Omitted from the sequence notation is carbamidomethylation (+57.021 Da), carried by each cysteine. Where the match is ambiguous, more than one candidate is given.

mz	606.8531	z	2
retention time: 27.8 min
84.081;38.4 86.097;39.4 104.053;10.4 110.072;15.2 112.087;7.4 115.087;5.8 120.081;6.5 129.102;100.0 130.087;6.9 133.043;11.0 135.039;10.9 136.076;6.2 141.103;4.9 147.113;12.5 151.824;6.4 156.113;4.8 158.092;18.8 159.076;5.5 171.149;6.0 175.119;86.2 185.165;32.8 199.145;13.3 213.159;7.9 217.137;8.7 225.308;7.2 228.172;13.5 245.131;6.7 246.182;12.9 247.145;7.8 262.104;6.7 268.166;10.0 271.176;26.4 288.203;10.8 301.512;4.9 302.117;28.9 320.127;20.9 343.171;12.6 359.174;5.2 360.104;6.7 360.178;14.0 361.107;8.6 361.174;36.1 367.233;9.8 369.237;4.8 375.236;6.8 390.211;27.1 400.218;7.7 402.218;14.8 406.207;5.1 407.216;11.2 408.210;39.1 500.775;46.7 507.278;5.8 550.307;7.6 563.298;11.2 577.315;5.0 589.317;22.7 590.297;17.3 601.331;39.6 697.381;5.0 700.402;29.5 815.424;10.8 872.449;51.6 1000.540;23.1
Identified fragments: {"84.081": "imm(K-NH3)", "86.097": "imm(L/I)", "112.087": "imm(R-NH3)", "158.092": "y1-NH3+", "175.119": "y1+", "185.165": "a2+", "213.159": "b2+", "228.172": "int VK", "271.176": "y2-NH3+", "288.203": "y2+", "375.236": "y3+", "400.218": "int VKGD", "408.210": "y7++", "500.775": "y9++", "550.307": "y10++", "601.331": "y5+", "700.402": "y6+", "815.424": "y7+", "872.449": "y8+", "1000.540": "y9+"}
Leading candidate: IVKGDVPESLR (almost certain, 99%)
Calculated mass: 1211.6874 Da
Bonds covered: 9 of 10
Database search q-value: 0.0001
Protein's organism: Streptomyces peucetius
Stretches of unproven order: P7-E8

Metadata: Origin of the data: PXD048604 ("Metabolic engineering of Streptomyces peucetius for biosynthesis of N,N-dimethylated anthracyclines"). The sample derives from Streptomyces peucetius subsp. caesius. Digestion protease: trypsin. Fragment spectra were generated by HCD and measured on Q Exactive HF.